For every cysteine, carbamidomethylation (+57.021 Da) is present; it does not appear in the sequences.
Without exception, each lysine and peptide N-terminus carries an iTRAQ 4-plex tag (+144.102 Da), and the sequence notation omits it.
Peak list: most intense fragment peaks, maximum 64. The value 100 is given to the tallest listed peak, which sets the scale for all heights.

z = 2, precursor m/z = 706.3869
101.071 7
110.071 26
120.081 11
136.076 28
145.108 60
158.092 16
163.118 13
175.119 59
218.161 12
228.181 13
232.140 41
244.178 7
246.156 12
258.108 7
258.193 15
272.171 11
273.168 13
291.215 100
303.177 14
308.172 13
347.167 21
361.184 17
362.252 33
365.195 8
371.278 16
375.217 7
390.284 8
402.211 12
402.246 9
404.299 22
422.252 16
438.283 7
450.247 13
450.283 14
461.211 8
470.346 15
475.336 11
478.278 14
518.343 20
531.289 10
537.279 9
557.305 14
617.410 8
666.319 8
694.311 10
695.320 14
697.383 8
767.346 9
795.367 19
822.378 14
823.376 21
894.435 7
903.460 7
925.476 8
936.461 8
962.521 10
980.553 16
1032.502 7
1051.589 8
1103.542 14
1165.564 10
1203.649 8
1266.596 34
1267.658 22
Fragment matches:
291.22 → y1 +K
404.30 → y2 +I
518.34 → y3 +N
617.41 → y4 +V
962.52 → y7 +SEE
232.14 → b1 +S
303.18 → b2 +A
450.25 → b3 +F
537.28 → b4 +S
666.32 → b5 +E
795.37 → b6 +E
894.44 → b7 +V
1103.54 → b9-18
422.25 → a3
697.38 → prec-18^2
120.08 → Imm-F
145.11 → intact tag
Call: SAFSEEVNIK (99%)
Modifications: only the fixed ones
Formula: C57[13C]6H102N14[15N]2O20
Calculated monoisotopic mass: 1410.7598 Da
Matched intensity: 36%
Bonds covered: 9 of 9
Neutral mass: 1410.759 Da

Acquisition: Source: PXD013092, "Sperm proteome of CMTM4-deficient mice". Organism: Mus musculus. Experimental condition: material: sperm; itraq mix: Cmtm4 knockout and wild type. Protease used: trypsin. Instrument = Q Exactive.